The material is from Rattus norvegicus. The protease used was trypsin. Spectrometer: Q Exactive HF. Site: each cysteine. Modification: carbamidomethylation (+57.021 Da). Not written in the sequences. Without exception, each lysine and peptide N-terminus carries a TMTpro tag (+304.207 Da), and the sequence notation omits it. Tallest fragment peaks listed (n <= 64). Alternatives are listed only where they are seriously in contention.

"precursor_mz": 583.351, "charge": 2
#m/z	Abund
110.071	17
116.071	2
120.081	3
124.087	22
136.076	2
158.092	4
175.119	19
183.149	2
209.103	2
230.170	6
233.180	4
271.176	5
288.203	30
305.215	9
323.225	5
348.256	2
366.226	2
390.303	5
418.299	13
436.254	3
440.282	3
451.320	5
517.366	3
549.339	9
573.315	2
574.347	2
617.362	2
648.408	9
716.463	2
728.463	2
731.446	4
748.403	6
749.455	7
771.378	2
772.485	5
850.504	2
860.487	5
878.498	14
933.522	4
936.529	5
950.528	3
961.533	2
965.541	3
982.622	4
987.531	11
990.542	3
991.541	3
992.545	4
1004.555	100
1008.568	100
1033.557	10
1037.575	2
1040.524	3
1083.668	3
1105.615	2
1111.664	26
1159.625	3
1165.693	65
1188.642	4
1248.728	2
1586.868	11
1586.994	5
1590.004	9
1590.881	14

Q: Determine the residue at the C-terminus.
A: Arginine, symbol R.

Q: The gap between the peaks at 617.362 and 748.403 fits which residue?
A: It works out to 131.041, which fits methionine (M) (residue mass 131.040).

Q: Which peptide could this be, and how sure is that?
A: LMVTEIR
Assignment confidence: 0.99

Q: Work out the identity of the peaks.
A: y1 at 175.119, y2 at 288.203, y5 at 617.362, y6 at 748.403, b1 at 418.299, b2 at 549.339, b3 at 648.408, b4 at 749.455, b5 at 878.498, y1-NH3 at 158.092, y2-NH3 at 271.176, b4-H2O at 731.446, b5-H2O at 860.487, a1 at 390.303, a5 at 850.504, precursor-H2O²⁺ at 574.347, precursor at 1165.693, tag ion at 305.215